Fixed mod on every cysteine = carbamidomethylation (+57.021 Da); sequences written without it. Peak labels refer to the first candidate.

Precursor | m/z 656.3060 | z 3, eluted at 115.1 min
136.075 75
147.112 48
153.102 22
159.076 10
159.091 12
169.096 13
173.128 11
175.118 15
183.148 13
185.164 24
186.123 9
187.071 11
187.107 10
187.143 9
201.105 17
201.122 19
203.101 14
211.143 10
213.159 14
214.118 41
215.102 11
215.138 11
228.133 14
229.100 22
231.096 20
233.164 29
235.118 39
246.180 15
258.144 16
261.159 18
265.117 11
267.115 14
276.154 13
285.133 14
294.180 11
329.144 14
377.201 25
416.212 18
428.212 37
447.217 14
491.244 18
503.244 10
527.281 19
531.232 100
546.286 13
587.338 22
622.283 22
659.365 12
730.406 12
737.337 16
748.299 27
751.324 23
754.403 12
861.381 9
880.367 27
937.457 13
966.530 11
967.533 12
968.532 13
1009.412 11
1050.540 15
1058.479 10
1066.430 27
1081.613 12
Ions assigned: 147.112 = y(1), 276.154 = y(2), 377.201 = y(3), 491.244 = y(4), 622.283 = y(5), 751.324 = y(6), 880.367 = y(7), 1009.412 = y(8), 1066.430 = y(9), 214.118 = b(2), 428.212 = b(4), 527.281 = b(5), 754.403 = b(7), 258.144 = y(2)-H2O, 186.123 = a(2), 329.144 = internal NVD
Hits:
* VNVDVINFGEEEMNTEK | 0.99
PTMs: none; Error: -1.4 ppm; Explained intensity: 29%; Source protein: 26S proteasome non-ATPase regulatory subunit 4 (PSMD4, A0A671X0C6); Position in protein: 134-150; Protein's organism: Sparus aurata

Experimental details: The origin of the sample is Sparus aurata. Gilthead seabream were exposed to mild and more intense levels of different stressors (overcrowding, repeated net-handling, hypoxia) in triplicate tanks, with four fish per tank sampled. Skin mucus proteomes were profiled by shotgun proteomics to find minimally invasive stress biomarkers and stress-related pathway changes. Skin mucus diluted, solubilised with DTT/EDTA buffer, cleaned up with a 2D clean-up kit, SP3 preparation, trypsin/LysC digestion; nanoLC C18 (50 cm) on Q Exactive, positive DDA top-10 HCD. Conditions of this sample: material: skin mucus; treatment: hypoxia. For digestion, trypsin was used. Acquisition was done on Q Exactive.